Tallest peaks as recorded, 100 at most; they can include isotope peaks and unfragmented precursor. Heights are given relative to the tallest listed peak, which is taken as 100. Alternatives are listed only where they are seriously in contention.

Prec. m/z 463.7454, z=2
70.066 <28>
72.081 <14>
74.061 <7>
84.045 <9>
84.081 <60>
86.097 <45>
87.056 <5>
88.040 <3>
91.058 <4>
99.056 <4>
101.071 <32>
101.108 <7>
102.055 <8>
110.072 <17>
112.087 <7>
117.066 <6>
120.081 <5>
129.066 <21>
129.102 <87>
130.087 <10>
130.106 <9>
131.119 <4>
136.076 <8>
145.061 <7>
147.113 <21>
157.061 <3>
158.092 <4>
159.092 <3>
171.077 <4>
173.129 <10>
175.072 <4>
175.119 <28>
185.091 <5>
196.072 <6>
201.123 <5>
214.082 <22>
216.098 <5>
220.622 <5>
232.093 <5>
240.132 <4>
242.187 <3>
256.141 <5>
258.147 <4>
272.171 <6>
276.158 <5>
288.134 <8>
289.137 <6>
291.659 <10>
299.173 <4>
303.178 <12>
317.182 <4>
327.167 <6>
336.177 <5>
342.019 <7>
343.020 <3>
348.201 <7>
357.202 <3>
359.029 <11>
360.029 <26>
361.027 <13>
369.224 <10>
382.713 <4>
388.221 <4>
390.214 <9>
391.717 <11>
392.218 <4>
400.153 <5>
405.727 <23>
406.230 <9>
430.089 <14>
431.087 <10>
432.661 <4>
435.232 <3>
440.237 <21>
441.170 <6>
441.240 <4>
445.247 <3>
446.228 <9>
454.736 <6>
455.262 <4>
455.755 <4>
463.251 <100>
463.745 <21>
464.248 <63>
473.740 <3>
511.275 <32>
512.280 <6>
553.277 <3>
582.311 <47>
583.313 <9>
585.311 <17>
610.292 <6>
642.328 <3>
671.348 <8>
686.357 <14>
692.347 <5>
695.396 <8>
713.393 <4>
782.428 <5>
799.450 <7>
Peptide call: GSSLAAHGAR (confidence 0.99)
Modified residues: none | Mass error: +3.5 ppm | Intensity explained: 30% | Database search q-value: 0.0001 | Taxon: Homo sapiens | Residues the ladder does not order: G8-A9
Fragment assignments: y1 +R at 175.12, y3 +GA at 303.18, y4 +H at 440.24, y5 +A at 511.28, y5 2+ at 256.14, y6 +A at 582.31, y6 2+ at 291.66, y7 +L at 695.40, y7 2+ at 348.20, y8 +S at 782.43, y8 2+ at 391.72, y9 2+ +S at 435.23, b2 +GS at 145.06, b3 +S at 232.09, y1-NH3 at 158.09, y8-H2O 2+ at 382.71, b3-H2O at 214.08, b4-H2O at 327.17, a2 at 117.07, prec-H2O 2+ at 454.74, prec 2+ at 463.75, immonium L/I at 86.10, immonium H at 110.07, immonium R-NH3 at 112.09, y8 2+ isotope at 392.22, y4 isotope at 441.24, y5 isotope at 512.28, y6 isotope at 583.31

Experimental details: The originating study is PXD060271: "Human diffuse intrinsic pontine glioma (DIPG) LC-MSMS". The sample material stems from Homo sapiens. The peptides come from proteins digested with trypsin. Measured on Q Exactive HF (HCD).